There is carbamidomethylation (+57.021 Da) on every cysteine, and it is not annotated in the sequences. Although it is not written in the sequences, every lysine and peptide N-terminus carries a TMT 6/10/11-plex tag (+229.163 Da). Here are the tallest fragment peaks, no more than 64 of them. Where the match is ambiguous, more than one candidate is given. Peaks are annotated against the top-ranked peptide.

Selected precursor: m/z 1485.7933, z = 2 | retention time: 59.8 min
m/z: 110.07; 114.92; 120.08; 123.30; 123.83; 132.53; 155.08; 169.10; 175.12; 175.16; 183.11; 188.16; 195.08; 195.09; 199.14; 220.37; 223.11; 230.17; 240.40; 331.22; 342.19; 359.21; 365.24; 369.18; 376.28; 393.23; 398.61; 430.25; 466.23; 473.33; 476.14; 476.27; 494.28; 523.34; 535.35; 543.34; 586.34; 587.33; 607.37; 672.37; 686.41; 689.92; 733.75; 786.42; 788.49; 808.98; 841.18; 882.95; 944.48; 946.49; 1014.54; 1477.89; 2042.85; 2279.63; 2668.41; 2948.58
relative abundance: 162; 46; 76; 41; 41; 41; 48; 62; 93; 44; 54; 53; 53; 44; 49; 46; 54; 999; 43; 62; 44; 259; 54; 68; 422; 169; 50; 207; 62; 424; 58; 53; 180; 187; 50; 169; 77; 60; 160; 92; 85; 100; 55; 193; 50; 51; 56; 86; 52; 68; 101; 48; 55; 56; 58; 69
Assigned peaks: 120.08 (F immonium); 230.17 (whole tag); 331.22 (a_1+); 359.21 (b_1+); 376.28 (y_1+); 430.25 (b_2+); 523.34 (y_2+); 543.34 (b_3+); 672.37 (b_4+); 686.41 (y_3+); 786.42 (b_5+); 1014.54 (b_7+)
Sequence: EALENIDPATQM(ox)LILNCIYFK 90%
Modified residues: oxidation on M12; Molecular formula: C128[13C]8H218N28[15N]2O39S2; Precursor mass error: +2.4 ppm; Explained intensity: 46%; Backbone bonds with an ion: 9 of 20; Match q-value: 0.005; Stretches of unproven order: I6-D7, P8-I18

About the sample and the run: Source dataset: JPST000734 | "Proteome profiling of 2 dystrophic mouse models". Sample from Mus musculus. Sample details: strain: C57BL/6 background; material: tibialis anterior muscle; health: mixed: healthy and Duchenne muscular dystrophy models; time: 80 weeks of age; multiplexed genotypes: wild type, mdx, mdx52 (3 mice each); fraction: IEF fraction 21. The sample was digested using trypsin. Instrument: Q Exactive (fragmentation by HCD).